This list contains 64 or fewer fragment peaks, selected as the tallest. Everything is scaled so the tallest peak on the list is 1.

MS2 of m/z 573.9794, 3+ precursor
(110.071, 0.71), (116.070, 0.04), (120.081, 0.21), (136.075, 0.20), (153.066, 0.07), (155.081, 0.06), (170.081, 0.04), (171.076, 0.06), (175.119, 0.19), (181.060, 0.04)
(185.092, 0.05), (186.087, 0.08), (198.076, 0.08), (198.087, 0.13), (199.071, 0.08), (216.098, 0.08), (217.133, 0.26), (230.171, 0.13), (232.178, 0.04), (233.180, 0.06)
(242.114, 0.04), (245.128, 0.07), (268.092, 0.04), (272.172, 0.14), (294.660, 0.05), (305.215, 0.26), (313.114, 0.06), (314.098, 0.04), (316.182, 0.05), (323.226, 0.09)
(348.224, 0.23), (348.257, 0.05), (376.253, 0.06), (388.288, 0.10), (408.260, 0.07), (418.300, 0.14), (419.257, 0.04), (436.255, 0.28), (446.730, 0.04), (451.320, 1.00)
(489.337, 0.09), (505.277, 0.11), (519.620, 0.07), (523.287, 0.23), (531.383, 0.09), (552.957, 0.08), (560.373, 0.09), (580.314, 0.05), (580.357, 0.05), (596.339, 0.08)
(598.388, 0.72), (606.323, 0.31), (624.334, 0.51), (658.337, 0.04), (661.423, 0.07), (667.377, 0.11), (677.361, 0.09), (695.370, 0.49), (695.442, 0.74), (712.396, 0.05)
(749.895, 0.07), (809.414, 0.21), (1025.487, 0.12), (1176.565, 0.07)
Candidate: [+304.2071]-MSTANTDPFK[+304.2071]
Estimated probability: 99%
Alternative assignments: none close
Modified residues: a TMTpro tag on the N-terminus and a TMTpro tag on K10; Formula: C63[13C]14H124N14[15N]4O23S; Calculated mass: 1718.9159 Da; Precursor mass error: +0.3 ppm; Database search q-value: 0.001; Species: Homo sapiens; Neutral mass: 1718.916 Da; Residues the ladder does not order: T6-D7
Interpreted peaks: 451.320 is y1, 695.442 is y3, 598.388 is y2, 624.334 is b3, 695.370 is b4, 606.323 is b3-H2O, 436.255 is b1, 217.133 is PF-CO internal, 305.215 is tag ion, 348.224 is y3 2+, 523.287 is b2, 809.414 is b5, 120.081 is immonium F, 198.087 is NT-H2O internal, 1025.487 is b7, 667.377 is a4, 505.277 is b2-H2O, 677.361 is b4-H2O, 186.087 is AN internal, 596.339 is a3, 216.098 is NT internal, 408.260 is a1, 245.128 is PF internal

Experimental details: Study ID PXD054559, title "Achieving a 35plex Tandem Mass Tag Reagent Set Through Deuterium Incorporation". The sample is from Homo sapiens. Conditions of this sample: material: cells. Digestion: trypsin. The peptide ions were fragmented by HCD.